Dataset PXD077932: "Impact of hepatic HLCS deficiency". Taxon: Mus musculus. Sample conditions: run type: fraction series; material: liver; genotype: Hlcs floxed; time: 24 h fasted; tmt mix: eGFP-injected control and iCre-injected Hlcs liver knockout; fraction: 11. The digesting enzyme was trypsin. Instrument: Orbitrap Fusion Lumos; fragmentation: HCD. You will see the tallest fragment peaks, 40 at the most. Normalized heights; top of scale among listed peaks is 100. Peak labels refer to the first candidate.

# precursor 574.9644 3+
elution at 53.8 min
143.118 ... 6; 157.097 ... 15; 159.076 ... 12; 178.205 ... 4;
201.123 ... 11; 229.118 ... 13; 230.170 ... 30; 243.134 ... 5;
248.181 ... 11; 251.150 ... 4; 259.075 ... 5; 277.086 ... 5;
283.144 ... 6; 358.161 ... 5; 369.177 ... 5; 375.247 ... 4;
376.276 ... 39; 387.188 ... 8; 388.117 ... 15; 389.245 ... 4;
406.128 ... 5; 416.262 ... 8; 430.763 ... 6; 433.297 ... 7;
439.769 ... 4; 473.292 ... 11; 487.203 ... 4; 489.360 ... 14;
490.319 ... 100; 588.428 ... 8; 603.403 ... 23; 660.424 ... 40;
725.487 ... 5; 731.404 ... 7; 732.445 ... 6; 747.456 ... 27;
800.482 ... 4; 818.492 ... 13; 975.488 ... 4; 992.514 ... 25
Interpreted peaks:
376.28  y1+ +K[TMT6plex]
490.32  y2+ +N
603.40  y3+ +L
660.42  y4+ +G
747.46  y5+ +S
818.49  y6+ +A
159.08  b2+ +SA
387.19  b4+ +ID
473.29  y2-NH3+
800.48  y6-H2O+
369.18  b4-H2O+
201.12  internal-ID-CO
229.12  internal-ID
243.13  internal-LE
259.08  internal-EM[Oxidation]-H2O
277.09  internal-EM[Oxidation]
358.16  internal-DLE
388.12  internal-EEM[Oxidation]-H2O
406.13  internal-EEM[Oxidation]
487.20  internal-DLEE
230.17  cleaved tag
Call: SAIDLEEM[Oxidation]ASGLNK[TMT6plex]
Confidence: secure
Lower-ranked matches: -
PTMs: oxidation on M8 and a TMT 6/10/11-plex tag on K14 | Monoisotopic mass: 1721.8709 Da | Precursor error: +0.3 ppm | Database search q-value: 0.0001 | Observed mass: 1721.871 Da